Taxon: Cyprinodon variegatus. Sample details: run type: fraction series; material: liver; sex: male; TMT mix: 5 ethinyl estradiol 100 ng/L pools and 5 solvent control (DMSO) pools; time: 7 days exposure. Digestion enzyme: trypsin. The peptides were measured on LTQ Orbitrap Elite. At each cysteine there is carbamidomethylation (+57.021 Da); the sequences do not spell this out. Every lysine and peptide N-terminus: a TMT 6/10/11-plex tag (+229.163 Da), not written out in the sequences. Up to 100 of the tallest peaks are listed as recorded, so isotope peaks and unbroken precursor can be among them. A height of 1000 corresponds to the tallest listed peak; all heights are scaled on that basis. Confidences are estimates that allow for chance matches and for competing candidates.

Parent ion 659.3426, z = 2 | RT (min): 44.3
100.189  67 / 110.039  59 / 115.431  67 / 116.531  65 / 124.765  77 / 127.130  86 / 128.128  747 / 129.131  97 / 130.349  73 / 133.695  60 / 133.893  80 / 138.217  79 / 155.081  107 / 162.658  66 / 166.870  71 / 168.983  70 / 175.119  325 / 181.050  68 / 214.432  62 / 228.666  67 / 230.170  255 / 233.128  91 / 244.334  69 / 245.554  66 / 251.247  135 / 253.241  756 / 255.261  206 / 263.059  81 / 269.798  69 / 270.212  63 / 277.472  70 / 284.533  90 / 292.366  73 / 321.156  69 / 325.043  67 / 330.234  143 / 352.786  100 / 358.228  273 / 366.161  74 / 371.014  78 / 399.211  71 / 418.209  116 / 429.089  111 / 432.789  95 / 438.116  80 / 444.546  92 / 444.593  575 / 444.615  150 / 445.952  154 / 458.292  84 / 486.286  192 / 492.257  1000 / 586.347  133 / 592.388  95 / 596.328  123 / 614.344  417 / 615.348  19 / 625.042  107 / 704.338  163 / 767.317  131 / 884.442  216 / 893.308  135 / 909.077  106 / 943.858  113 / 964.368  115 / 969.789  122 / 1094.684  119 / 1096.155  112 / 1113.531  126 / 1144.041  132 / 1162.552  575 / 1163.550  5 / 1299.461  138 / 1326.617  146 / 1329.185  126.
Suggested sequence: QQQPDGPYR
Probability correct: 95%
Other candidates: nothing close
PTMs: only the fixed ones; Calculated mass: 1316.6676 Da; Mass error: +2.3 ppm
Matched peaks:
reporter	127.13
reporter	128.13
reporter	129.13
y1	175.12
intact tag	230.17
y2-NH3	321.16
a1	330.23
b1	358.23
y3-NH3	418.21
a2	458.29
b2	486.29
y4	492.26
a3	586.35
b3-H2O	596.33
b3	614.34
b3+i	615.35
y6	704.34